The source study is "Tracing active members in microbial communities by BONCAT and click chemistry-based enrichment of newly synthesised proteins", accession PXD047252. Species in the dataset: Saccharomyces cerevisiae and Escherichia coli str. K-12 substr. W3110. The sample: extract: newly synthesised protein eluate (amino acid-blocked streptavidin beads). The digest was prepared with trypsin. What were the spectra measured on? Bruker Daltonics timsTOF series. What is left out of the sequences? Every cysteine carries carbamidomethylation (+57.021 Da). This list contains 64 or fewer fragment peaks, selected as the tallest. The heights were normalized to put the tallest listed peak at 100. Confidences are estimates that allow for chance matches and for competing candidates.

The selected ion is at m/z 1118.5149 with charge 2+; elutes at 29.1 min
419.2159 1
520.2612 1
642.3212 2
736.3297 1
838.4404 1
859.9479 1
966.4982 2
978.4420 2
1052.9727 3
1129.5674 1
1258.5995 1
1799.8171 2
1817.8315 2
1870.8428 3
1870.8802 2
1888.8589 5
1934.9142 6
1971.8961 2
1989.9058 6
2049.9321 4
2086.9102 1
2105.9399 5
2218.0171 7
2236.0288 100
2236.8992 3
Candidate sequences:
- SVDPSRPVQYEGGGADTTATDI | near certain, 99%
Modified residues: none | Molecular formula: C93H146N26O38 | Bond coverage: 13 of 21 | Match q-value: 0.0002 | Protein: Beta-galactosidase (lacZ, P00722) | Species: Escherichia coli | Observed mass: 2235.015 Da | Specificity: one end was not made by the enzyme
Marked peaks: 419.2159 y4, 520.2612 y5, 642.3212 b6, 736.3297 y7, 838.4404 b8, 966.4982 b9, 978.4420 y11, 1052.9727 b21^2+, 1129.5674 b10, 1258.5995 b11, 1799.8171 b18-18, 1817.8315 b18, 1870.8428 b19-18, 1888.8589 b19, 1934.9142 y19, 1971.8961 b20-18, 1989.9058 b20, 2049.9321 y20, 2086.9102 b21-18, 2236.0288 precursor